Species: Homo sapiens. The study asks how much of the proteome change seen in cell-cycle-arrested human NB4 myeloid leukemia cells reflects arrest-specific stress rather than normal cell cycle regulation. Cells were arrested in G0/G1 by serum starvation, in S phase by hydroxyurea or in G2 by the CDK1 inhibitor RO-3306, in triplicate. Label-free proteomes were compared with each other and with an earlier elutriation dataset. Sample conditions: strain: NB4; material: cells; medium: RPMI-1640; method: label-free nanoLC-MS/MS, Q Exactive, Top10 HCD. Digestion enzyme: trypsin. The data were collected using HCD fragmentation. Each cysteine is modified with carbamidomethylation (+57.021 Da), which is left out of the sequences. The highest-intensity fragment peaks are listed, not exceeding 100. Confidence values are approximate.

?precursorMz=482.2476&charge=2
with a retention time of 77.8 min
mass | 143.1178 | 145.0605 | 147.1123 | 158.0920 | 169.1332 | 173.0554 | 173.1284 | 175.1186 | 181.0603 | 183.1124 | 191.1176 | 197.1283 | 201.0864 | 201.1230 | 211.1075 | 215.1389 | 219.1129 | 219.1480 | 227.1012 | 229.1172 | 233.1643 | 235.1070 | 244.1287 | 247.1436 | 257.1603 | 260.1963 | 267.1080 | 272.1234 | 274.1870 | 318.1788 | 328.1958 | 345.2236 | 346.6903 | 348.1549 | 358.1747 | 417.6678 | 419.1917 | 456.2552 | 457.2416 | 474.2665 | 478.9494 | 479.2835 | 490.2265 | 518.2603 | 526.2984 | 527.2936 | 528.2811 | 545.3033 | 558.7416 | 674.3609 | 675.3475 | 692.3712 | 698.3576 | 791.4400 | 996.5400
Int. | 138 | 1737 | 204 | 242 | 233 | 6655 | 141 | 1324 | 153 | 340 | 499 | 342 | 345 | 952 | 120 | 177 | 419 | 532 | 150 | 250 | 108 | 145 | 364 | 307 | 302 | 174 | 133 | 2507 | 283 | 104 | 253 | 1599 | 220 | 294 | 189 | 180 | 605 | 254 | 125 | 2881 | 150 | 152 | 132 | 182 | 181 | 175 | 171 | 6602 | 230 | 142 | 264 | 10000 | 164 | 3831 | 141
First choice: [+43.0058]-EVFAEAVR
Confidence: 0.99
Could also be: none found
PTMs: carbamylation on the N-terminus; Elemental formula: C42H66N12O14; Monoisotopic mass: 962.4821 Da; Precursor error: -1.6 ppm; Share of listed intensity explained: 89%; Backbone bonds with an ion: 7 of 7; Protein: Rho-related GTP-binding protein RhoG (RHOG, P84095); Residues the ladder does not order: none
Identified fragments: 175.1186 = y1 +R, 274.1870 = y2 +V, 345.2236 = y3 +A, 474.2665 = y4 +E, 545.3033 = y5 +A, 692.3712 = y6 +F, 346.6903 = y6(2+), 791.4400 = y7 +V, 173.0554 = b1 +[+43.0058]-E, 272.1234 = b2 +V, 419.1917 = b3 +F, 490.2265 = b4 +A, 158.0920 = y1-17, 257.1603 = y2-17, 328.1958 = y3-17, 456.2552 = y4-18, 457.2416 = y4-17, 527.2936 = y5-18, 528.2811 = y5-17, 674.3609 = y6-18, 675.3475 = y6-17, 145.0605 = a1, 244.1287 = a2, 191.1176 = internal FA-28, 201.0864 = internal AE, 219.1129 = internal FA, 219.1480 = internal VF-28, 247.1436 = internal VF, 318.1788 = internal VFA, 348.1549 = internal FAE